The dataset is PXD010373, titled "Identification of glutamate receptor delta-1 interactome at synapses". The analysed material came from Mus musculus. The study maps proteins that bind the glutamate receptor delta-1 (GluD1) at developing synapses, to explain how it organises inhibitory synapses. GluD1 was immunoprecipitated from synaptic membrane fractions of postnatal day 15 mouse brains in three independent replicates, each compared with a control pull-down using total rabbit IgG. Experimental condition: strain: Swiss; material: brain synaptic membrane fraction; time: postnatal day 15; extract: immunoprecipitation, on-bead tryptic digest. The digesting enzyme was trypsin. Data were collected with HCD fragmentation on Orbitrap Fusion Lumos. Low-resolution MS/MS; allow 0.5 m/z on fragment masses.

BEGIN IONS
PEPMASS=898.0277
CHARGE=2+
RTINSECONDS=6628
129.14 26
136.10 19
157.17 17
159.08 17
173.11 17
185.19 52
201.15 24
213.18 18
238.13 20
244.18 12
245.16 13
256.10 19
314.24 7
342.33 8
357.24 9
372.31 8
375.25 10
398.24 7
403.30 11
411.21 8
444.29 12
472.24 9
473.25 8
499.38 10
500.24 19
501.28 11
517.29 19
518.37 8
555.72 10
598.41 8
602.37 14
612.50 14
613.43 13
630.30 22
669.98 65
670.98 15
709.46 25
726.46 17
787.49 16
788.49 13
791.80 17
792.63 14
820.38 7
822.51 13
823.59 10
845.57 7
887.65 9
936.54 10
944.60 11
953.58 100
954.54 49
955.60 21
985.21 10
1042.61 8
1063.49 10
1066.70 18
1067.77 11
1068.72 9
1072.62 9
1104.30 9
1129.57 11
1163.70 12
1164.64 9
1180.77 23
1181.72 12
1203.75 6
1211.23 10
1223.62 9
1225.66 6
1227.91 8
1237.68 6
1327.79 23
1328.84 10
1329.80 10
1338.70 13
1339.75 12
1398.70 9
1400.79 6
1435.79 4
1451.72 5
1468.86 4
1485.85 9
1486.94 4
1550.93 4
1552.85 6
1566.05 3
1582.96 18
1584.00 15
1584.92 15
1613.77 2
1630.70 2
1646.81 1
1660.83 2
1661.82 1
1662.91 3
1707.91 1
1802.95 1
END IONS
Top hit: VLPSAFNIPNRILDIL, probability 99%
Formula: C84H139N21O22
Calculated monoisotopic mass: 1794.0404 Da
Mass error: +0.3 ppm
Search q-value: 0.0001
Protein match: DmX-like protein 2 (Dmxl2, Q8BPN8)
Assignments:
245.16 → y2
953.58 → y8
1066.70 → y9
1180.77 → y10
1327.79 → y11
1398.70 → y12
1485.85 → y13
1582.96 → y14
213.18 → b2
1435.79 → b13
1550.93 → b14
342.33 → y3-H2O
936.54 → y8-NH3
1163.70 → y10-NH3
1468.86 → y13-NH3
598.41 → b6-NH3
185.19 → a2
954.54 → y8 isotope
1067.77 → y9 isotope
1164.64 → y10-NH3 isotope
1181.72 → y10 isotope
1328.84 → y11 isotope
1486.94 → y13 isotope
1584.00 → y14 isotope